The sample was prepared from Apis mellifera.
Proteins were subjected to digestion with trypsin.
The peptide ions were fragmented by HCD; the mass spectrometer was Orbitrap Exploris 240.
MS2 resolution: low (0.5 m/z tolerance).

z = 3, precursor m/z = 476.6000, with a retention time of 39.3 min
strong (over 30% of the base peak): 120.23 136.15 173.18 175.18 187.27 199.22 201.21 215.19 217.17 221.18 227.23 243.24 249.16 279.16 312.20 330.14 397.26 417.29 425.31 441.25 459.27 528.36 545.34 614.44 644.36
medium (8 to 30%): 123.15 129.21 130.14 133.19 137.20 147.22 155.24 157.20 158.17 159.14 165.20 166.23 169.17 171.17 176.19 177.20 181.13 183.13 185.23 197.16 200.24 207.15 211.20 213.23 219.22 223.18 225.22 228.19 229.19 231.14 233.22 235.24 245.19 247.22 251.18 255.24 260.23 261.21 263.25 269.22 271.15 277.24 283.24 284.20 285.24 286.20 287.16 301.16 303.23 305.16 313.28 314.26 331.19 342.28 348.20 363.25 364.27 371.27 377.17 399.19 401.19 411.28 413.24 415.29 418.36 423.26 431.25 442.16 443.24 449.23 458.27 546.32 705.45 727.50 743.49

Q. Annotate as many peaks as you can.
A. 175.18 [y1+ +R], 303.23 [y2+ +Q], 417.29 [y3+ +N], 545.34 [y4+ +Q], 644.36 [y5+ +V], 743.49 [y6+ +V], 243.24 [b2+ +IE], 330.14 [b3+ +S], 443.24 [b4+ +I], 157.20 [y1-H2O+], 158.17 [y1-NH3+], 225.22 [b2-H2O+], 312.20 [b3-H2O+], 425.31 [b4-H2O+], 215.19 [a2+], 418.36 [y3+ M+1], 546.32 [y4+ M+1]

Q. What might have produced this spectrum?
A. IESILEVVQNQR (99%)

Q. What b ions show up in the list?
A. b2, b3 and b4.

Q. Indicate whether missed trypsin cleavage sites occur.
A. None.